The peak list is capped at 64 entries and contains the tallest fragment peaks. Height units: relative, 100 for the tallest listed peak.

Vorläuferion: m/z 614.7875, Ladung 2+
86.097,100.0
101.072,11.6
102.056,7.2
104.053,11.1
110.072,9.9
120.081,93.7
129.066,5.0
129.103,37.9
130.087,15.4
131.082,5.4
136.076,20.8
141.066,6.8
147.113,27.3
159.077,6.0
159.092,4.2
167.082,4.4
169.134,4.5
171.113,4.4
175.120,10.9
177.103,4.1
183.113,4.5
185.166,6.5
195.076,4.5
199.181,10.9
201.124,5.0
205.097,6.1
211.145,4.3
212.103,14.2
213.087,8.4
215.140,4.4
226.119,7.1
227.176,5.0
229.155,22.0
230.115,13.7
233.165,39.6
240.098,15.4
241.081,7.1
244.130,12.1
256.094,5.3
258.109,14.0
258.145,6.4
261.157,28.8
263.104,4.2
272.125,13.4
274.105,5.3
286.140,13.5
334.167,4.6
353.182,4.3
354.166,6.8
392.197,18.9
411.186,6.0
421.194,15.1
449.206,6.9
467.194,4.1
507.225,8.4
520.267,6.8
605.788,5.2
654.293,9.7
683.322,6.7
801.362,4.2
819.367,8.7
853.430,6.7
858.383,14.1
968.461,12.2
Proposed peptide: QEIGFFDMNK
Estimated confidence: 0.99
Alternatives: none close
Precursor error: +0.8 ppm | Bonds covered: 8 of 9 | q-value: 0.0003 | Protein: ABC-type antigen peptide transporter (haf-9, O44897) | Location: 290-299 | Protein's organism: Caenorhabditis elegans | Observed mass: 1227.560 Da
Assigned peaks: imm(L/I) = 86.097 | a1 = 101.072 | imm(E) = 102.056 | imm(M) = 104.053 | imm(F) = 120.081 | y1-H2O = 129.103 | y1-NH3 = 130.087 | y1 = 147.113 | internal IG = 171.113 | internal GF-CO = 177.103 | internal GF = 205.097 | a2 = 230.115 | b2-H2O = 240.098 | b2-NH3 = 241.081 | y2-NH3 = 244.130 | b2 = 258.109 | y2 = 261.157 | internal FD = 263.104 | b3-H2O = 353.182 | b3-NH3 = 354.166 | y3 = 392.197 | b4-NH3 = 411.186 | internal GFFD = 467.194 | y4 = 507.225 | p-H2O 2+ = 605.788 | y5 = 654.293 | y6 = 801.362 | b7-H2O = 819.367 | y7 = 858.383

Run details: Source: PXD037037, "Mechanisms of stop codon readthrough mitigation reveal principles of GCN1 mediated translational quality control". Species in the dataset: Caenorhabditis elegans and Homo sapiens. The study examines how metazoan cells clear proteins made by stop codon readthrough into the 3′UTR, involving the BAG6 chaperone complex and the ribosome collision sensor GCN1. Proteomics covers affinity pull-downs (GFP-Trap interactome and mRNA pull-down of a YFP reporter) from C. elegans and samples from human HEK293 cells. The digestion used trypsin. Note that the data were acquired on Q Exactive HF with HCD fragmentation.